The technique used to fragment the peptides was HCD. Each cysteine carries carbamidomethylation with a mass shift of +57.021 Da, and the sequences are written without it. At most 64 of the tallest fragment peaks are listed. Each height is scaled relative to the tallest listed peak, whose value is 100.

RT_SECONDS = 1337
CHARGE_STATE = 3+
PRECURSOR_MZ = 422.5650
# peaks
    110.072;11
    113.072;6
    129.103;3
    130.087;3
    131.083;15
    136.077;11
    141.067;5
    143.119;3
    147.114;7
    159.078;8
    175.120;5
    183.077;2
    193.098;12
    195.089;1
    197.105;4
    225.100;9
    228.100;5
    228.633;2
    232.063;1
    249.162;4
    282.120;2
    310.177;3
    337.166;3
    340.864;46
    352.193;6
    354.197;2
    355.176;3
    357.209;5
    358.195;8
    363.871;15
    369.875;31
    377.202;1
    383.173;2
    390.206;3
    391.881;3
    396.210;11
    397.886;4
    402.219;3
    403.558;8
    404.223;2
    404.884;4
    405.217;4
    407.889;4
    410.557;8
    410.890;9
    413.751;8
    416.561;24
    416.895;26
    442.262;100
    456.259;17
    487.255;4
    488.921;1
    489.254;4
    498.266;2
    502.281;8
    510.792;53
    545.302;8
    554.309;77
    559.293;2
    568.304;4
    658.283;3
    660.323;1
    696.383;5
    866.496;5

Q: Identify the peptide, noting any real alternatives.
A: {"GTSHGITRPSPR": "very strong"}

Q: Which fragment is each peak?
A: immonium H = 110.072 | a(2) = 131.083 | b(2)-18 = 141.067 | b(2) = 159.078 | y(1) = 175.120 | internal HG = 195.089 | internal SH-28 = 197.105 | internal SH = 225.100 | b(3)-18 = 228.100 | y(4)^2 = 228.633 | internal SHG = 282.120 | y(9)^3 = 340.864 | a(4) = 355.176 | y(6)^2 = 357.209 | y(10)^3 = 369.875 | b(4) = 383.173 | y(11)^3 = 403.558 | y(7)^2 = 413.751 | parent-18^3 = 416.561 | parent-18^3 iso1 = 416.895 | y(8)^2 = 442.262 | y(4) = 456.259 | y(9)-17^2 = 502.281 | y(9)^2 = 510.792 | y(10)-18^2 = 545.302 | y(10)^2 = 554.309 | y(6)-17 = 696.383 | y(8)-17 = 866.496